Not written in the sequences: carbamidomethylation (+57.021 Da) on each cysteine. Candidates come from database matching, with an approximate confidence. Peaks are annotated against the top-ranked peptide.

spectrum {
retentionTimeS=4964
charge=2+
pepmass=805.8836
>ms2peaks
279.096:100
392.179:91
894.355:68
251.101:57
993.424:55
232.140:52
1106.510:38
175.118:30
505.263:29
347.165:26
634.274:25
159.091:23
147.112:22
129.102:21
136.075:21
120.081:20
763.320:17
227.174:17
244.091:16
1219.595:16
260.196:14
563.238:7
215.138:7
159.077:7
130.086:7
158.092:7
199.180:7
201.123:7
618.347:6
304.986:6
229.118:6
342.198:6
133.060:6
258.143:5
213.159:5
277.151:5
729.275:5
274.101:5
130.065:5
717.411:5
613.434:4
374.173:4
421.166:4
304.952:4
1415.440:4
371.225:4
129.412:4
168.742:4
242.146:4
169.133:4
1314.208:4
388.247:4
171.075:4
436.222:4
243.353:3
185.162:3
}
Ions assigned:
Imm-Y	136.075
y(1)-NH3	158.092
y(1)	175.118
int(LV-CO)	185.162
int(LL-CO)	199.180
int(LV)	213.159
int(LL)	227.174
y(2)	232.140
a(2)	251.101
int(YL)	277.151
b(2)	279.096
y(3)	347.165
b(3)-H2O	374.173
b(3)	392.179
b(4)	505.263
y(5)	563.238
b(5)	618.347
y(6)	634.274
b(6)	717.411
y(7)	763.320
y(8)	894.355
y(9)	993.424
y(10)	1106.510
y(11)	1219.595
Candidate: DYLLLVMEATDDGR
Confidence: near certain, 99%
Theoretical neutral mass: 1609.7658 Da
Mass error: -8.1 ppm
Bonds covered: 11 of 13
Species: Mus musculus

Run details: Sample organism: Mus musculus. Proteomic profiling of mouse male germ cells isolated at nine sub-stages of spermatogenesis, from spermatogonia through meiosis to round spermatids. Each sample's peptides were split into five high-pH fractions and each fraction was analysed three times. The sample: material: male germ cells; fraction: fraction 1. Protease for the digest: trypsin. MS2 spectra: HCD, acquired on Q Exactive HF.